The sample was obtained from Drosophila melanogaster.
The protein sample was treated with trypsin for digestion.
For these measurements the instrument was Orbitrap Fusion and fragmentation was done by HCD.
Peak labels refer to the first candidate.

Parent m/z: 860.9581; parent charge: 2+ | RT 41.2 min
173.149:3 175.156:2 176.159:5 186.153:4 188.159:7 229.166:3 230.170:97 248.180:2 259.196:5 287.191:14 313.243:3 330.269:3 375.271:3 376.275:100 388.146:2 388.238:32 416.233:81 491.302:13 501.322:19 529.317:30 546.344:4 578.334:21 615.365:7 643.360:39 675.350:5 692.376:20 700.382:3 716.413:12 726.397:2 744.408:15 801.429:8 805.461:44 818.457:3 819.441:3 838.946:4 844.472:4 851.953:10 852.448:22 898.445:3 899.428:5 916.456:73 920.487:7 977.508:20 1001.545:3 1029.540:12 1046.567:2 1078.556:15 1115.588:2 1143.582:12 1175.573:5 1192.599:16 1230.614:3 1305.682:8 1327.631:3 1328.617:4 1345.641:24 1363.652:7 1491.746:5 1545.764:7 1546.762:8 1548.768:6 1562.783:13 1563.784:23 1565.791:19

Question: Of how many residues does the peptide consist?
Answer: 12 residues long.

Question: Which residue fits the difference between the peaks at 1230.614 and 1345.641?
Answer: It works out to 115.027, which fits aspartate (D) (residue mass 115.027).

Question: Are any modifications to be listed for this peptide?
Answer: Yes. On the peptide: a TMT 6/10/11-plex tag on the N-terminus and a TMT 6/10/11-plex tag on K12.

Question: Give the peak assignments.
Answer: 376.28 (y(1)) | 491.30 (y(2)) | 578.33 (y(3)) | 692.38 (y(4)) | 805.46 (y(5)) | 920.49 (y(6)) | 977.51 (y(7)) | 1078.56 (y(8)) | 1192.60 (y(9)) | 1305.68 (y(10)) | 287.19 (b(1)) | 416.23 (b(2)) | 529.32 (b(3)) | 643.36 (b(4)) | 744.41 (b(5)) | 801.43 (b(6)) | 916.46 (b(7)) | 1029.54 (b(8)) | 1143.58 (b(9)) | 1230.61 (b(10)) | 1345.64 (b(11)) | 675.35 (y(4)-NH3) | 1175.57 (y(9)-NH3) | 726.40 (b(5)-H2O) | 898.45 (b(7)-H2O) | 899.43 (b(7)-NH3) | 1327.63 (b(11)-H2O) | 1328.62 (b(11)-NH3) | 259.20 (a(1)) | 388.24 (a(2)) | 501.32 (a(3)) | 615.37 (a(4)) | 716.41 (a(5)) | 1001.55 (a(8)) | 1115.59 (a(9)) | 851.95 (p-H2O(2+)) | 852.45 (p-NH3(2+)) | 388.15 (internal NTGD) | 230.17 (intact tag)

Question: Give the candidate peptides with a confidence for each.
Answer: [TMT6plex]-GEINTGDLNSDK[TMT6plex]
Posterior probability: 99%
Also possible: n/a

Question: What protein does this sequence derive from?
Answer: NADP-retinol dehydrogenase (CG30491;CG30495, Q7JUS1), residues 187 to 198.

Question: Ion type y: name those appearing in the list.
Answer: y1, y2, y3, y4, y5, y6, y7, y8, y9 and y10.

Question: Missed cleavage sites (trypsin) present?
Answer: There are none.